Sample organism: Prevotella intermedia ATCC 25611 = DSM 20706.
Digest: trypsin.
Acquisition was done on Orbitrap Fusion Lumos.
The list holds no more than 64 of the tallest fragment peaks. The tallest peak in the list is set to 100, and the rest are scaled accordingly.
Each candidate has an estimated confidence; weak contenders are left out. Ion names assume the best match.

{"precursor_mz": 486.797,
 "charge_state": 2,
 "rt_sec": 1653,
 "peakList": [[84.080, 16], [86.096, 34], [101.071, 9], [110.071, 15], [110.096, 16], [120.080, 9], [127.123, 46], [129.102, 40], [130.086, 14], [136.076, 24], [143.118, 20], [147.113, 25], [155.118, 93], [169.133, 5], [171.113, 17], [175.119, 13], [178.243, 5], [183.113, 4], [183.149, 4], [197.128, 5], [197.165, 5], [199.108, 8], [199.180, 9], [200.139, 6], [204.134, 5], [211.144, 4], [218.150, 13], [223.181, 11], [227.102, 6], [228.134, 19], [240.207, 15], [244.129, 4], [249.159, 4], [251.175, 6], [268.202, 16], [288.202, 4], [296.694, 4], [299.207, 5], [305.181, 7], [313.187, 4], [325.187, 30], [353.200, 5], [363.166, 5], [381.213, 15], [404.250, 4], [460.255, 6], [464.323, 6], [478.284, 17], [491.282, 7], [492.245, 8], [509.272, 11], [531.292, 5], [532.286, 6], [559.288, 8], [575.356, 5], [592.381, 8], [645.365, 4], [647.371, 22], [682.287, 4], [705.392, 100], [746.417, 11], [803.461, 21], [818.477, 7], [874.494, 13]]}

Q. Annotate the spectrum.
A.
mz,ion
84.080,Imm-K-NH3
86.096,Imm-L/I
101.071,Imm-Q
127.123,a1
129.102,y1-H2O
130.086,y1-NH3
136.076,Imm-Y
147.113,y1
155.118,b1
169.133,int. PV-CO
183.149,int. IP-CO
197.128,int. PV
200.139,y2-H2O
211.144,int. IP
218.150,y2
228.134,int. VQ
240.207,a2
251.175,b2-NH3
268.202,b2
296.694,b5^2
325.187,int. PVQ
353.200,y6^2
363.166,int. QYA
381.213,y3
464.323,b4
478.284,parent-NH3^2
492.245,y4-NH3
509.272,y4
559.288,int. PVQYA
575.356,b5-NH3
592.381,b5
705.392,y6
818.477,y7

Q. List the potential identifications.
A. (+26.02)-KIPVQYAK, strong

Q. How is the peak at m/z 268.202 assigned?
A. m/z 268.202 represents b2, namely the first 2 residues (KI), charge 1+.

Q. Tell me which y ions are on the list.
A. y1, y2, y3, y4, y6 and y7.